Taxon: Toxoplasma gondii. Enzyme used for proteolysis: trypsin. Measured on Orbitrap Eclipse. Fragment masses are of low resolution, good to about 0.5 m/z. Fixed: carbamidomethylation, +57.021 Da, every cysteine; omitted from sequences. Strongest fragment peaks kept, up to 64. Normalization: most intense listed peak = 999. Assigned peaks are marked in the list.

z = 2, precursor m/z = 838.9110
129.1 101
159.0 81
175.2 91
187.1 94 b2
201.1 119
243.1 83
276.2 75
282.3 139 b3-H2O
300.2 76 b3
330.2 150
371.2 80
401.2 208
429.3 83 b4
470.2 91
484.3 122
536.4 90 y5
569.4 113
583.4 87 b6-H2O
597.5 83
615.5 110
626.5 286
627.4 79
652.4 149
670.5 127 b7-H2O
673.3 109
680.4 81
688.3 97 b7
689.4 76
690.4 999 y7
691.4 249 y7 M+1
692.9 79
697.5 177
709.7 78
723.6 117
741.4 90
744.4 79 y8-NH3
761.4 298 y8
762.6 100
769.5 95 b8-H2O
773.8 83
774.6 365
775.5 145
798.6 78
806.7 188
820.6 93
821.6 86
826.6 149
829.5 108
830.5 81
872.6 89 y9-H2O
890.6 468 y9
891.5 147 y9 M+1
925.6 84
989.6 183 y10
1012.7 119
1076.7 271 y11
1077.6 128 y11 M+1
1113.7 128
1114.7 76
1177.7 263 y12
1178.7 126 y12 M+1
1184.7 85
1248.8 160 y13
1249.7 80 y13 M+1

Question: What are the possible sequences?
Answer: VSLEATSVEAPGGGM(ox)QK - high

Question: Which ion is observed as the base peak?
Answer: The peak at m/z 690.4 comes from y7, that is, the last 7 residues (PGGGMQK), charge 1+.

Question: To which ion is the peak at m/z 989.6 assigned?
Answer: The peak at m/z 989.6 is the ion y10, which here means the last 10 residues (VEAPGGGMQK), charge 1+.